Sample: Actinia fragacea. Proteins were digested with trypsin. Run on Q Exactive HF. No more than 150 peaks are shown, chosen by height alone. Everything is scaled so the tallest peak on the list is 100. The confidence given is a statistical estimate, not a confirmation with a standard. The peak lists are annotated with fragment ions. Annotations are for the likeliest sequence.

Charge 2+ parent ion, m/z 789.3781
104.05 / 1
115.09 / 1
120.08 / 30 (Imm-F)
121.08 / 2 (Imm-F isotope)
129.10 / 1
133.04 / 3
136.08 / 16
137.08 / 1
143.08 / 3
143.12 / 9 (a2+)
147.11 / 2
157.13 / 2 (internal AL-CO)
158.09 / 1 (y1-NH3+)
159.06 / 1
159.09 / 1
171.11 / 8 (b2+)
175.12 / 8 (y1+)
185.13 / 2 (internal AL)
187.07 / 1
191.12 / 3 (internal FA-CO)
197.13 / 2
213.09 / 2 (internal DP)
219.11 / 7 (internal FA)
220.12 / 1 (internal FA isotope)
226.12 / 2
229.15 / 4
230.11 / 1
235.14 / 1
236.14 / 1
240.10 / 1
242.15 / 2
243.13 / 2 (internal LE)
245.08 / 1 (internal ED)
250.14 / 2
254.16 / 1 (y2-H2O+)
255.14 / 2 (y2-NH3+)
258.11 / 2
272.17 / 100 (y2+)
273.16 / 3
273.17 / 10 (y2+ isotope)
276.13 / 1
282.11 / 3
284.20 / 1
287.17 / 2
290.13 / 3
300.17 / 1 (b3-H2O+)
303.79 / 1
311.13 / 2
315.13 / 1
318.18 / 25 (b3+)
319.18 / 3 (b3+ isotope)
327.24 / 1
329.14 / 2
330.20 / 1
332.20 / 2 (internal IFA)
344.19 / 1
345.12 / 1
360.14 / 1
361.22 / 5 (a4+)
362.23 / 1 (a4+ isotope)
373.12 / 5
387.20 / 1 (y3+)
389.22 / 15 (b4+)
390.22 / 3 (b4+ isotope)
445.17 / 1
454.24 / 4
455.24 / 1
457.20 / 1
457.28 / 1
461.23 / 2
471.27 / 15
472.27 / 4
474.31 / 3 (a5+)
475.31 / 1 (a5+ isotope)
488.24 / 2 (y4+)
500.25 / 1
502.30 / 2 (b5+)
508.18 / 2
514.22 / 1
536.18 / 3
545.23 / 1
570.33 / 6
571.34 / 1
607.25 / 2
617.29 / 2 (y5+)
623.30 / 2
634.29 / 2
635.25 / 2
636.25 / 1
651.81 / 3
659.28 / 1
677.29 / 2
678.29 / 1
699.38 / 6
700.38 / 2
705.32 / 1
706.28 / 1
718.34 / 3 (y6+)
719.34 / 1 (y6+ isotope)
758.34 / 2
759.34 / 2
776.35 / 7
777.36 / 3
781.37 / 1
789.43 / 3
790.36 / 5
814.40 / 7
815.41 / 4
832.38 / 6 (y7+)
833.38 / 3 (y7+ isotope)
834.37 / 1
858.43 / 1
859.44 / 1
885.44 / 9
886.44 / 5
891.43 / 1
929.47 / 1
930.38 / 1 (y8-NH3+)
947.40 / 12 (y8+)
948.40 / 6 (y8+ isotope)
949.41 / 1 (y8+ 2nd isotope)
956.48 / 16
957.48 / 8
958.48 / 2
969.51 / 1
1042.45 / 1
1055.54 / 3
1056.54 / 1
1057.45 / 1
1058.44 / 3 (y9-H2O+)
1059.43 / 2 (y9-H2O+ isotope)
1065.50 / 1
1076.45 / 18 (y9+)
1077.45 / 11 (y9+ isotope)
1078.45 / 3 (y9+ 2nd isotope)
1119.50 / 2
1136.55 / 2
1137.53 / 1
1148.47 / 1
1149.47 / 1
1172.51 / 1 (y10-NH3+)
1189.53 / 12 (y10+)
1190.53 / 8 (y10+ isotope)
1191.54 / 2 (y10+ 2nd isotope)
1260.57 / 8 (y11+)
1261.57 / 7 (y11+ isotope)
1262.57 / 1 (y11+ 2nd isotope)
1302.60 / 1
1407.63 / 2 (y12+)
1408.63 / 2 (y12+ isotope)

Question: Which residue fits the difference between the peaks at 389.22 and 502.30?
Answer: Observed difference: 113.08. Matching residue: leucine or isoleucine (L/I). Residue mass: 113.08.

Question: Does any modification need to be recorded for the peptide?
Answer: No, nothing to report.

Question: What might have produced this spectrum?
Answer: GIFALEDNTETDPR
Assignment confidence: very high, 99%

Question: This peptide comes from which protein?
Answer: Succinate--CoA ligase [GDP-forming] subunit beta, mitochondrial (LOC116305138, A0A6P8IUW5, Actinia tenebrosa), residues 276 to 289.

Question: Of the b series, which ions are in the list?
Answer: b2, b3, b4 and b5.

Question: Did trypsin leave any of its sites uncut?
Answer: No.